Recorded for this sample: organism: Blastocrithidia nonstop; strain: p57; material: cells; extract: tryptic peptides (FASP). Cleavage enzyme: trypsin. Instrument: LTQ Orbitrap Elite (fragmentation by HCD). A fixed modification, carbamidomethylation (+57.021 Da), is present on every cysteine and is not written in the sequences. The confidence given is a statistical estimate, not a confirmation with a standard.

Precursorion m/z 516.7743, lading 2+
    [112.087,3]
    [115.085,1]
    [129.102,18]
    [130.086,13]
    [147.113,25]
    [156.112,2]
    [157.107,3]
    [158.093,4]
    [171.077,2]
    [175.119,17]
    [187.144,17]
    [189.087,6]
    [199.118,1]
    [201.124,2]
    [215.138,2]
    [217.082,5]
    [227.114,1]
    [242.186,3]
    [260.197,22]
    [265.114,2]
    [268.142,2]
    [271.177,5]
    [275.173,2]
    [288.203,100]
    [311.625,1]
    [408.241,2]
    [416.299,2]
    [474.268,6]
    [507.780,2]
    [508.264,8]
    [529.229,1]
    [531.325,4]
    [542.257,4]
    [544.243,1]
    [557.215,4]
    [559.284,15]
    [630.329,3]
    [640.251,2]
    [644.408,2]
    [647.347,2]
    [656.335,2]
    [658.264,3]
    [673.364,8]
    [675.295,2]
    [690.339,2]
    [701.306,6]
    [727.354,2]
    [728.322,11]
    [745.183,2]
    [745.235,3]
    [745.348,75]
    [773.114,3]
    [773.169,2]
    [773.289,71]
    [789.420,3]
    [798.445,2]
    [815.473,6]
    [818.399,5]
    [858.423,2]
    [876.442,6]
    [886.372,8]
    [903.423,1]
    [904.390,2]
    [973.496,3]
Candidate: RSVTDADIR (0.99)
Chemical formula: C41H73N15O16 | Monoisotopic mass: 1031.5360 Da | Precursor mass error: -1.9 ppm | Share of listed intensity explained: 50% | Bond coverage: 5 of 8 | Neutral mass: 1031.534 Da
Peak annotations:
112.087 → R-17 immonium
157.107 → y1-18
158.093 → y1-17
175.119 → y1
189.087 → internal TD-28
201.124 → internal VT
217.082 → internal TD
227.114 → b2-17
271.177 → y2-17
288.203 → y2
474.268 → y4
508.264 → precursor-17(2+)
542.257 → b5-17
559.284 → b5
690.339 → y6
728.322 → b7-17
745.348 → b7
876.442 → y8